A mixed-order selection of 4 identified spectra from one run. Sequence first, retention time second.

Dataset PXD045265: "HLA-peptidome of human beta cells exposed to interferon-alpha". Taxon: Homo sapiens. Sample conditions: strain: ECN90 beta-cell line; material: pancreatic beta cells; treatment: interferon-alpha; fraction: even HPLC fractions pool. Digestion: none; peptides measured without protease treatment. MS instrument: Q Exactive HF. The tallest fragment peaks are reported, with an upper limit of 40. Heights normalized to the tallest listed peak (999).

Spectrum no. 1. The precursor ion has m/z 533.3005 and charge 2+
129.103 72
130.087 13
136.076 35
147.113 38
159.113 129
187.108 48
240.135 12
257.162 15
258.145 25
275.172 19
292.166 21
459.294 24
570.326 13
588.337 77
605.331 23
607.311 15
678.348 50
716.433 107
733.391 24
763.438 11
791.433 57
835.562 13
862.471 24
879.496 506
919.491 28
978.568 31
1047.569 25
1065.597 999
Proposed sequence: SVYKEAIQK
Match confidence: high
Peak assignments: y1-H2O = 129.103, y1-NH3 = 130.087, Y immonium = 136.076, y1 = 147.113, a2 = 159.113, b2 = 187.108, y2-H2O = 257.162, y2-NH3 = 258.145, y2 = 275.172, internal YK = 292.166, y4 = 459.294, y5-H2O = 570.326, y5 = 588.337, b5 = 607.311, b6 = 678.348, y6 = 716.433, a7 = 763.438, b7 = 791.433, y7-NH3 = 862.471, y7 = 879.496, b8 = 919.491, y8 = 978.568, precursor = 1065.597
Eluted at 29.2 min

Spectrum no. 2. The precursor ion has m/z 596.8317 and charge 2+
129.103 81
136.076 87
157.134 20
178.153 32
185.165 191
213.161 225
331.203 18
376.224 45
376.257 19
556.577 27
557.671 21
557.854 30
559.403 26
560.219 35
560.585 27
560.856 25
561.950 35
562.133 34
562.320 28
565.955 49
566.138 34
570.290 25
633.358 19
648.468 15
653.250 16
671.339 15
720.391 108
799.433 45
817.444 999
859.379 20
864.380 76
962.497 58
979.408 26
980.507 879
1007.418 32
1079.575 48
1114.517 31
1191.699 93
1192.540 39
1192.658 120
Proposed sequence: IVYPSAADKTK
Match confidence: high
Peak assignments: y1-H2O = 129.103, Y immonium = 136.076, a2 = 185.165, b2 = 213.161, b3 = 376.224, y3 = 376.257, y5 = 562.320, internal PSAADK = 570.290, y6 = 633.358, y7 = 720.391, y8-H2O = 799.433, y8 = 817.444, y9-H2O = 962.497, y9 = 980.507, y10 = 1079.575, precursor = 1192.658
Eluted at 32.0 min

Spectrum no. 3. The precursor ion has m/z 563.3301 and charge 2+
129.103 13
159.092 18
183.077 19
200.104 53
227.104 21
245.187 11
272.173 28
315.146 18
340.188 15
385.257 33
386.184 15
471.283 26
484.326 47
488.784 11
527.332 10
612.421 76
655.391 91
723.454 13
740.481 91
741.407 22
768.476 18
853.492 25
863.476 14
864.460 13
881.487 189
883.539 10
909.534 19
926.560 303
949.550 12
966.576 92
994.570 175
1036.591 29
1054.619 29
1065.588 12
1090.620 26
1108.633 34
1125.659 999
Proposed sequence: AQWQKVLPR
Match confidence: high
Peak assignments: W immonium = 159.092, b2-NH3 = 183.077, b2 = 200.104, y2 = 272.173, y3 = 385.257, b3 = 386.184, y4 = 484.326, y5 = 612.421, y6-NH3 = 723.454, y6 = 740.481, b6 = 741.407, y7-NH3 = 909.534, y7 = 926.560, y8 = 1054.619, precursor = 1125.659
Eluted at 42.4 min

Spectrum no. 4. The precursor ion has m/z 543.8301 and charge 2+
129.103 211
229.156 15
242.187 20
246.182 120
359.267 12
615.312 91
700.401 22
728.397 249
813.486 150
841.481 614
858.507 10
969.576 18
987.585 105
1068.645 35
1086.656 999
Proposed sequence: REVTELIKV
Match confidence: high
Peak assignments: y2-NH3 = 229.156, internal IK = 242.187, y2 = 246.182, y3 = 359.267, b5 = 615.312, a6 = 700.401, b6 = 728.397, a7 = 813.486, b7 = 841.481, b8 = 969.576, precursor = 1086.656
Eluted at 49.0 min